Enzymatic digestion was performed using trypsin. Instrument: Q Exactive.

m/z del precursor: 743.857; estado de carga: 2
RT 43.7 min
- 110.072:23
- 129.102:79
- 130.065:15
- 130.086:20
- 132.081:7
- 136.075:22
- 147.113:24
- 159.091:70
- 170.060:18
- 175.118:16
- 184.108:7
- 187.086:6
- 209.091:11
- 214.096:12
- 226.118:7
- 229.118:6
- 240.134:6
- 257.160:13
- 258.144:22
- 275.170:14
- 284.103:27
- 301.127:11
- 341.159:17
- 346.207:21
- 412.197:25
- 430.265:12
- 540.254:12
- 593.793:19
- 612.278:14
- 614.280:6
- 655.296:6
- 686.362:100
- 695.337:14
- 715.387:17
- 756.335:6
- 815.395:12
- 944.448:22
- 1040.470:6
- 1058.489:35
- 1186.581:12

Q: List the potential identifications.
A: WNKNEEPGWAQK
Reliability: secure

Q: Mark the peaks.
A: y1-H2O = 129.102, y1-NH3 = 130.086, y1 = 147.113, imm. W = 159.091, y2-H2O = 257.160, y2-NH3 = 258.144, y2 = 275.170, b2-NH3 = 284.103, b2 = 301.127, internal PGW = 341.159, y3 = 346.207, b3-NH3 = 412.197, internal PGWAQ = 540.254, y10(2+) = 593.793, y6 = 686.362, y7 = 815.395, y8 = 944.448, y9-H2O = 1040.470, y9 = 1058.489, y10 = 1186.581

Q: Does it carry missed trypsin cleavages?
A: Yes; the enzyme missed 1, after K3.

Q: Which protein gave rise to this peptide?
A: HSac2 domain-containing protein (MEDL_62383, A0A8S3V2Y4), residues 197 to 208 (shared; other genes: 1).